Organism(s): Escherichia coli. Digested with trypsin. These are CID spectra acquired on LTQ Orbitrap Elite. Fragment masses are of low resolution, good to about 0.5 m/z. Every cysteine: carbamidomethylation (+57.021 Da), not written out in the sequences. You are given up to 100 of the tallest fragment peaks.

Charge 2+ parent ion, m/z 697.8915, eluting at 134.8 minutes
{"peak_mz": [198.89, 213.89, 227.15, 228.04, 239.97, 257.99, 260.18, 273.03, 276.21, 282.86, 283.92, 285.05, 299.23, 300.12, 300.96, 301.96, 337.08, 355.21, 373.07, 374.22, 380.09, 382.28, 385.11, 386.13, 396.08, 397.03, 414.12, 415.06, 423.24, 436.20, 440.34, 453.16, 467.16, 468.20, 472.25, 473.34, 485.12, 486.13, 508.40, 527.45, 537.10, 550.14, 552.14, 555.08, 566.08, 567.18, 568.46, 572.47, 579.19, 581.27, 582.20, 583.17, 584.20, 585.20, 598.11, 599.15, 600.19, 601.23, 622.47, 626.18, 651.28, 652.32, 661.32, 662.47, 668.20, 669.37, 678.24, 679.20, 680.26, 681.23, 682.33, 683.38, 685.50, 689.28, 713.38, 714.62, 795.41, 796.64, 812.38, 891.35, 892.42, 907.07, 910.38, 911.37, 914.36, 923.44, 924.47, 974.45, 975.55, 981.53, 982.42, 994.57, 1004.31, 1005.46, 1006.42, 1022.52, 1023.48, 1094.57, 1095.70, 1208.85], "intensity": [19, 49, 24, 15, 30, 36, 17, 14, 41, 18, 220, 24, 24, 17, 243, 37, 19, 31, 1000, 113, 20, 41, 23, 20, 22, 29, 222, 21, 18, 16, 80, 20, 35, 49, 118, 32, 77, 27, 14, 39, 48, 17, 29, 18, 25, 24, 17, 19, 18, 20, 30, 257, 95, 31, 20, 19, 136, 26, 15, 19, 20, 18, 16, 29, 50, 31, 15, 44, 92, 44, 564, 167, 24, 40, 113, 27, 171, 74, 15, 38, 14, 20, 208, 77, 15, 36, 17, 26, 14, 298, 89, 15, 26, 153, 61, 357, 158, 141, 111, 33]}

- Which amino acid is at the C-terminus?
  The residue is lysine (K).

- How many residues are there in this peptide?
  12 residues long.

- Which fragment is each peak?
  y2 +EK: 276.21
y3 +P: 373.07
y4 +V: 472.25
y6 +PI: 682.33
y7 +L: 795.41
y8 +D: 910.38
y9 +A: 981.53
y10 +L: 1094.57
b2 +WN: 300.96
b3 +L: 414.12
b4 +A: 485.12
b5 +D: 600.19
b6 +L: 713.38
b8 +PI: 923.44
b9 +V: 1022.52
y2-H2O: 257.99
y3-H2O: 355.21
b2-NH3: 283.92
b3-H2O: 396.08
b3-NH3: 397.03
b4-H2O: 467.16
b4-NH3: 468.20
b5-H2O: 582.20
b5-NH3: 583.17
b9-NH3: 1005.46
y3 M+1: 374.22
b3 M+1: 415.06
y4 M+1: 473.34
b4 M+1: 486.13
b5-NH3 M+1: 584.20
b5 M+1: 601.23
y6 M+1: 683.38
y8 M+1: 911.37
b8 M+1: 924.47
y9 M+1: 982.42
b9-NH3 M+1: 1006.42
b9 M+1: 1023.48
y10 M+1: 1095.70

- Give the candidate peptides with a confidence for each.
  WNLADLPIVPEK
Certainty: confident

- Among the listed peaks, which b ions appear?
  b2, b3, b4, b5, b6, b8 and b9.

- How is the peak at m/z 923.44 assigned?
  m/z: 923.44 | Ion: b8 | Description: the first 8 residues (WNLADLPI), charge 1+